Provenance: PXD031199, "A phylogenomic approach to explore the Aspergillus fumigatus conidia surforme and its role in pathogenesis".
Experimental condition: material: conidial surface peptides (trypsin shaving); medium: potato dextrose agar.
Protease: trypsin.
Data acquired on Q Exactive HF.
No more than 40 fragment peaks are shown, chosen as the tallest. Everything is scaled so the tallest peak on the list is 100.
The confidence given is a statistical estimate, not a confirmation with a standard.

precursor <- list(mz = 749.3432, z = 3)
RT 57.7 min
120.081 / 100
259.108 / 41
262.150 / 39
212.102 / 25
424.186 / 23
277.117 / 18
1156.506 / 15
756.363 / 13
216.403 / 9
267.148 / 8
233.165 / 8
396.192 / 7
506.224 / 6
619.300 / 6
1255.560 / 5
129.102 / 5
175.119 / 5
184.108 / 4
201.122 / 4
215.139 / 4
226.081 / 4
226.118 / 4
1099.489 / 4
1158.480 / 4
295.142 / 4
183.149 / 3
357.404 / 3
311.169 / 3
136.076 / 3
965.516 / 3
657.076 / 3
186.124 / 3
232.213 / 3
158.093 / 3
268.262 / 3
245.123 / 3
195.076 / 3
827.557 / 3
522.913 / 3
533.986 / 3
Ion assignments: y1 (175.119), y2 (262.150), y4 (506.224), y5 (619.300), y6 (756.363), y9 (1099.489), y10 (1156.506), y11 (1255.560), b2 (277.117), b3 (424.186), y1-NH3 (158.093), y2-NH3 (245.123), b2-H2O (259.108), a3 (396.192), internal-NP-CO (184.108), internal-NP (212.102), internal-FF-CO (267.148), internal-FF (295.142), internal-PNV (311.169), immonium F (120.081)
Rank 1: (+42.01)-SFFIENPNVGNNDHLEDSR - almost certain, 99%
Calculated monoisotopic mass: 2245.0036 Da
Precursor mass error: +1.9 ppm
Share of listed intensity explained: 81%
Cleavages seen: 10 of 18
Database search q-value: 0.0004
Neutral mass: 2245.008 Da
Stretches of unproven order: S1-F2, I4-N8, N11-D13, E16-D17